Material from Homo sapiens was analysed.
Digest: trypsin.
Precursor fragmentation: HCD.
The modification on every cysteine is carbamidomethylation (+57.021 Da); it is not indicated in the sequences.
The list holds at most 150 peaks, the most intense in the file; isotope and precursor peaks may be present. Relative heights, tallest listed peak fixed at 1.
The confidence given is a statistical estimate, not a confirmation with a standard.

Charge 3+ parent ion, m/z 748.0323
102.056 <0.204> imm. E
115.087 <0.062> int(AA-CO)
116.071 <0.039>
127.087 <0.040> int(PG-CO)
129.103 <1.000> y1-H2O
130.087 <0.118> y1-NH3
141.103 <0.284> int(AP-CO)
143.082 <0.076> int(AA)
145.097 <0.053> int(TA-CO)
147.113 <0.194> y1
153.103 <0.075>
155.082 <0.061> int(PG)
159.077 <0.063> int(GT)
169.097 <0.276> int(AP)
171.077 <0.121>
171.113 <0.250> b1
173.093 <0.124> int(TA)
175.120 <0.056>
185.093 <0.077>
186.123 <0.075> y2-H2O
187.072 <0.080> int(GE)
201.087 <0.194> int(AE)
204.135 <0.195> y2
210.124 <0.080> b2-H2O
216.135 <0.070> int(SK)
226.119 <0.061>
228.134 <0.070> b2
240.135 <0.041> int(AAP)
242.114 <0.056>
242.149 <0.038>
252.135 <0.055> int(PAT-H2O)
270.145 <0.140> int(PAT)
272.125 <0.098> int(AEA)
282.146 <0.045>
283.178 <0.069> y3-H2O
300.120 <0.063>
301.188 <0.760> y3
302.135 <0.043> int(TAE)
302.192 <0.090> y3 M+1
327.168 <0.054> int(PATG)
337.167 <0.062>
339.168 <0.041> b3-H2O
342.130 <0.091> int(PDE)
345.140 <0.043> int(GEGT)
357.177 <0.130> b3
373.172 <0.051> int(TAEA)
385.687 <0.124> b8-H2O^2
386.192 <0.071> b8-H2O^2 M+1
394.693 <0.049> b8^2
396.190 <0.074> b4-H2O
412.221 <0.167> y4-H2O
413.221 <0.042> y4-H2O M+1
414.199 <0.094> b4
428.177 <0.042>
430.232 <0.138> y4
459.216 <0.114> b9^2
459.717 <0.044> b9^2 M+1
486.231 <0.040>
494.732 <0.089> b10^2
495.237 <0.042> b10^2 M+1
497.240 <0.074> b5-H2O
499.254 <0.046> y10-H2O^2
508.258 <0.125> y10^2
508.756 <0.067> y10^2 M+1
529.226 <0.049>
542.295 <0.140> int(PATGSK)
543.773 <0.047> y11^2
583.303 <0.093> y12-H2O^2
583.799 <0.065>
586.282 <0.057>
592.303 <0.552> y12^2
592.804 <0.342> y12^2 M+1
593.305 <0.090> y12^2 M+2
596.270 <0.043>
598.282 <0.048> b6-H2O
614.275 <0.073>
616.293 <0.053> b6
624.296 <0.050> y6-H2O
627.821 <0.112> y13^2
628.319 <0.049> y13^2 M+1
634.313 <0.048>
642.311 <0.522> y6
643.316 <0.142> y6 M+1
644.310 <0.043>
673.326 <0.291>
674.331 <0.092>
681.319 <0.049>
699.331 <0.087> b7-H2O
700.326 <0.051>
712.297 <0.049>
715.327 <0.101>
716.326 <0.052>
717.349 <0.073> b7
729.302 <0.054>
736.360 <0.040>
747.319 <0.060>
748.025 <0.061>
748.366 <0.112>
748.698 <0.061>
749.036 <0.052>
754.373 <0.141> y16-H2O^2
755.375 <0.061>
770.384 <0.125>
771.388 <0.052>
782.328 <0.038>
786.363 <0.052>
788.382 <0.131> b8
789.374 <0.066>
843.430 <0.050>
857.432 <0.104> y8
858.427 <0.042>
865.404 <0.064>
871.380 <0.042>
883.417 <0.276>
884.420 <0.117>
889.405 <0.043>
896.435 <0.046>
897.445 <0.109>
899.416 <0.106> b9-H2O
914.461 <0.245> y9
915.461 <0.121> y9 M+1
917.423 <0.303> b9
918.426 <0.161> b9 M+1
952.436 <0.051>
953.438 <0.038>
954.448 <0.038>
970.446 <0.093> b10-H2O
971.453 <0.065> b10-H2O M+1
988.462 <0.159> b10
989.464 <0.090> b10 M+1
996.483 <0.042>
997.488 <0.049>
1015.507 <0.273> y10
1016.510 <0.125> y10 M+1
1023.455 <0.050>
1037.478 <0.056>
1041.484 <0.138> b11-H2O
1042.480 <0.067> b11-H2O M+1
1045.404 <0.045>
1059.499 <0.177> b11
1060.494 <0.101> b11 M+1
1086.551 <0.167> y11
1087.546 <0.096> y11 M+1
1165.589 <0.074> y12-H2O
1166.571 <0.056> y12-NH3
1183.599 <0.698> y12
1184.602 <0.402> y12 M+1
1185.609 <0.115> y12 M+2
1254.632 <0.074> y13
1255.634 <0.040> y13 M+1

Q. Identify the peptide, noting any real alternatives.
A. {"(ac)-KGEGTTTAEAAPATGSKPDEPGK": "99%"}